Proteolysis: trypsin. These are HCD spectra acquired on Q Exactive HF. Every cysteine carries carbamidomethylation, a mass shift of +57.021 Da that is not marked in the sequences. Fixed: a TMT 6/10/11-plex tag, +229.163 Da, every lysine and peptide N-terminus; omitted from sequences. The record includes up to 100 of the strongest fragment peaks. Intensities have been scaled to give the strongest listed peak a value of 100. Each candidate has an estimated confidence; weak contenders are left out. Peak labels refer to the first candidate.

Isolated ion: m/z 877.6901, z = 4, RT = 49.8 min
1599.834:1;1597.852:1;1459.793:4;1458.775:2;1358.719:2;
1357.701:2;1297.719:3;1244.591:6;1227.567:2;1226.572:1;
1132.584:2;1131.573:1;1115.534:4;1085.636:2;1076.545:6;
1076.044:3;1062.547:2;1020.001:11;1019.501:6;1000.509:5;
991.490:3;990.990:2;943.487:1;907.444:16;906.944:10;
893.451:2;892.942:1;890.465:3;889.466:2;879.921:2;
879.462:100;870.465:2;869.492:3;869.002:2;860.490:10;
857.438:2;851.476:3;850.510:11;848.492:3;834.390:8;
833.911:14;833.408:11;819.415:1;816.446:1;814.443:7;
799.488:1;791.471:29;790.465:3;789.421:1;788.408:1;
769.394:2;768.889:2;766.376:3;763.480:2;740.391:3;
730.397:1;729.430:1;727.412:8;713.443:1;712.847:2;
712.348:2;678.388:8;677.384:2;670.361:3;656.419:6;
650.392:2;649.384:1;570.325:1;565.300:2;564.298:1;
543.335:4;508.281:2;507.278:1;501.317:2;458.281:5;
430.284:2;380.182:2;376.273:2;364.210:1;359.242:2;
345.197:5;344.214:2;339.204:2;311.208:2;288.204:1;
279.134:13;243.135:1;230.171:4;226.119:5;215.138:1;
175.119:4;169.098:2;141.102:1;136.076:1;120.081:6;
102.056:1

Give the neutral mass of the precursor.
3506.731 Da. Working: subtract the proton mass 1.00728 from the m/z, then multiply by 4.

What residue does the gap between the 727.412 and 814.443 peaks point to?
The residue mass of serine (S) is 87.032, which matches the gap of 87.031.

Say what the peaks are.
175.119 (y1); 288.204 (y2); 359.242 (y3); 501.317 (y5); 727.412 (y7); 364.210 (y7²⁺); 814.443 (y8); 943.487 (y9); 1000.509 (y10); 1115.534 (y11); 712.348 (b10²⁺); 768.889 (b11²⁺); 833.408 (b12²⁺); 906.944 (b13²⁺); 990.990 (b15²⁺); 1019.501 (b16²⁺); 1076.044 (b17²⁺); 1132.584 (b18²⁺); 1226.572 (y12-H2O); 102.056 (E immonium); 120.081 (F immonium); 136.076 (Y immonium); 230.171 (cleaved tag); 712.847 (b10²⁺ 13C); 769.394 (b11²⁺ 13C); 833.911 (b12²⁺ 13C); 907.444 (b13²⁺ 13C); 991.490 (b15²⁺ 13C); 1020.001 (b16²⁺ 13C); 1076.545 (b17²⁺ 13C); 1227.567 (y12-H2O 13C)

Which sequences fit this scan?
QFRPPMGGYCLEFPAGLIEDGESPEAAALR
Match confidence: 99%
Alternatives: none in contention

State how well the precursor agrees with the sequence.
Calculated m/z: 877.6864; error: +4.2 ppm.